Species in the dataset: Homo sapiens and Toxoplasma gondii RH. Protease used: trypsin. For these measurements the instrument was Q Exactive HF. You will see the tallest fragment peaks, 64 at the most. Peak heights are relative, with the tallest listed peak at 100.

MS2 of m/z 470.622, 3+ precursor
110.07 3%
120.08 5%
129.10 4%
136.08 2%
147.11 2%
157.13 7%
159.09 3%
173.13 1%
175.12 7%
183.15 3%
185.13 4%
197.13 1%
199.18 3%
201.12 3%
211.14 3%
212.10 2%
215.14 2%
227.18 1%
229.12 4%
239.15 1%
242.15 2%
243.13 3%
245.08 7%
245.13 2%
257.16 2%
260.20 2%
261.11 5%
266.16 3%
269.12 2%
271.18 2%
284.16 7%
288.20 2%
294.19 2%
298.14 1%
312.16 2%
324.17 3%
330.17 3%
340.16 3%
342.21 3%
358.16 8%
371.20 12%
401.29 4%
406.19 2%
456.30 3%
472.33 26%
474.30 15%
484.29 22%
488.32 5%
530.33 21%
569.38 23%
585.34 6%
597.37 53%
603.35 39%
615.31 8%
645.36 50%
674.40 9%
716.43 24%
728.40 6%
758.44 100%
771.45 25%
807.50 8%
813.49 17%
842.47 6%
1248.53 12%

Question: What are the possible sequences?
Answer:
1. VRDLLPIESLVR - 0.99

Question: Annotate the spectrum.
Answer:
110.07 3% unassigned
120.08 5% unassigned
129.10 4% unassigned
136.08 2% unassigned
147.11 2% unassigned
157.13 7% unassigned
159.09 3% unassigned
173.13 1% unassigned
175.12 7% y1
183.15 3% unassigned
185.13 4% unassigned
197.13 1% unassigned
199.18 3% unassigned
201.12 3% unassigned
211.14 3% unassigned
212.10 2% unassigned
215.14 2% unassigned
227.18 1% unassigned
229.12 4% unassigned
239.15 1% b2-NH3
242.15 2% unassigned
243.13 3% unassigned
245.08 7% unassigned
245.13 2% unassigned
257.16 2% y2-NH3
260.20 2% unassigned
261.11 5% unassigned
266.16 3% unassigned
269.12 2% unassigned
271.18 2% unassigned
284.16 7% unassigned
288.20 2% unassigned
294.19 2% unassigned
298.14 1% unassigned
312.16 2% internal-IES-H2O
324.17 3% unassigned
330.17 3% internal-IES
340.16 3% unassigned
342.21 3% internal-DLL
358.16 8% unassigned
371.20 12% b3
401.29 4% unassigned
406.19 2% unassigned
456.30 3% y4-H2O
472.33 26% unassigned
474.30 15% y4
484.29 22% b4
488.32 5% unassigned
530.33 21% unassigned
569.38 23% a5
585.34 6% y5-H2O
597.37 53% b5
603.35 39% y5
615.31 8% unassigned
645.36 50% unassigned
674.40 9% unassigned
716.43 24% y6
728.40 6% unassigned
758.44 100% unassigned
771.45 25% unassigned
807.50 8% unassigned
813.49 17% y7
842.47 6% unassigned
1248.53 12% unassigned

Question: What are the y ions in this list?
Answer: y1, y4, y5, y6 and y7.